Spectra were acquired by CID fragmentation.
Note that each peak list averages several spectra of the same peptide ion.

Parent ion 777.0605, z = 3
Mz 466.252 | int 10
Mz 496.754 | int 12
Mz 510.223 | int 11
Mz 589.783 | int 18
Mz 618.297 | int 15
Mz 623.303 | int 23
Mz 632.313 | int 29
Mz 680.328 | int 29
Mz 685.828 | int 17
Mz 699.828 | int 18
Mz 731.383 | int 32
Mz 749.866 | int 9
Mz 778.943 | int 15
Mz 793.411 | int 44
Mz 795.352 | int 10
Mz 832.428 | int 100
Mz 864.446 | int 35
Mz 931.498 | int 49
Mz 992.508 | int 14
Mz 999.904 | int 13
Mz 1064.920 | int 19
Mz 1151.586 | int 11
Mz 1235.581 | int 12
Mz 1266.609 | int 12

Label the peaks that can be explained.
832.428,y7
931.498,y8
793.411,b8
864.446,b9
731.383,y6
680.328,b7
632.313,y5
623.303,b6
589.783,b12^2
699.828,b14^2
618.297,b13^2
992.508,b10
1235.581,b13
496.754,b10^2
1266.609,y11
1151.586,y10
510.223,b5
466.252,y8^2

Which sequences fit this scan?
1) DHSGILGLAQADGYVTVEQVEK (confident, 99%)

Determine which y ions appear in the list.
y5, y6, y7, y8, y10 and y11.

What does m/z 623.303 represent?
Identity of m/z 623.303: b6 - the first 6 residues (DHSGIL), charge 1+.

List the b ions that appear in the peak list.
b5, b6, b7, b8, b9, b10, b12, b13 and b14.